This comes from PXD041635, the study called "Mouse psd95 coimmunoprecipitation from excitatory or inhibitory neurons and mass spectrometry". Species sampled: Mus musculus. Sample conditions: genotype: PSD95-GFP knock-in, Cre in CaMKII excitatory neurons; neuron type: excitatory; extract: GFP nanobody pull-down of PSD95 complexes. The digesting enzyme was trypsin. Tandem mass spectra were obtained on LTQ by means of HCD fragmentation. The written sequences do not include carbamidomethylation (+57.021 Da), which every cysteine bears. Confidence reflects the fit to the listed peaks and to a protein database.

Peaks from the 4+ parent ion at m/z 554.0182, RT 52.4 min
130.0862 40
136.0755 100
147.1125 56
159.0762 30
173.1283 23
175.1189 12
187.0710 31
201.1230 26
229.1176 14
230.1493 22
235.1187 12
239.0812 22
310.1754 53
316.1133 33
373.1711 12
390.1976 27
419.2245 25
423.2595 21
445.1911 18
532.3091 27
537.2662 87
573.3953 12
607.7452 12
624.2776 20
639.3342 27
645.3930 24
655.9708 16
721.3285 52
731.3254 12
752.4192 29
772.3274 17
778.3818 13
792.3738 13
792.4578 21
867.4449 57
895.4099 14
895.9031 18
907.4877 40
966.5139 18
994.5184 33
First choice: TKEN(deam)SPHWEHVDLTDIYK [very likely, 90%]
Chemical formula: C99H145N25O33
Theoretical neutral mass: 2212.0437 Da
Precursor error: +0.0 ppm
Intensity explained: 50%
Bonds covered: 9 of 17
Taxon: Mus musculus
Observed mass: 2212.044 Da
Ion assignments:
imm(Y)	136.0755
y7	867.4449
y1	147.1125
y2	310.1754
y1-NH3	130.0862
y6	752.4192
y5	639.3342
internal-DL-CO	201.1230
b2	230.1493
y3	423.2595
b10^2+	624.2776
b15^2+	895.9031
internal-DLTD	445.1911
y8	966.5139
internal-DL	229.1176
y12^2+	778.3818
internal-KEN(deam)	373.1711
internal-PH	235.1187
b12^2+	731.3254